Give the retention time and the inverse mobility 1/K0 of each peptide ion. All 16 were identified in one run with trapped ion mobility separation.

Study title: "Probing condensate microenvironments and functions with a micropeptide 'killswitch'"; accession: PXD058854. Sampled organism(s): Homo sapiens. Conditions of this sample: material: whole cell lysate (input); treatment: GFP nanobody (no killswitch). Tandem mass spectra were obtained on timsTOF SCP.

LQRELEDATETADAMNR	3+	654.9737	27.4	0.932
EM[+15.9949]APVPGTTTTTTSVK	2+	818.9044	20.4	1.066
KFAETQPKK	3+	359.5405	10.7	0.694
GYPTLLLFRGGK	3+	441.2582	42.3	0.766
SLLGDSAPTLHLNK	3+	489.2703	35.3	0.791
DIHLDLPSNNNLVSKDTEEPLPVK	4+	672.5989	42.1	0.841
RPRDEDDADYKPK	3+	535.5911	10.9	0.807
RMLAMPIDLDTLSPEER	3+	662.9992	47.6	0.854
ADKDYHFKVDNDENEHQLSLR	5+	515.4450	24.2	0.847
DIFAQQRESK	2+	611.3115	17.2	0.925
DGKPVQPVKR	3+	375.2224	10.9	0.727
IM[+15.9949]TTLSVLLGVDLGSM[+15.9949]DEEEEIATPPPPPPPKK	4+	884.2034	54.6	1.143
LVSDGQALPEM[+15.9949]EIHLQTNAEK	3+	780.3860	33.2	1.014
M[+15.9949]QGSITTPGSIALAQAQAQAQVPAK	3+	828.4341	38.7	1.087
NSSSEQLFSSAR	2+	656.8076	23.4	0.934
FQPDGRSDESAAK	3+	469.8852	11.6	0.744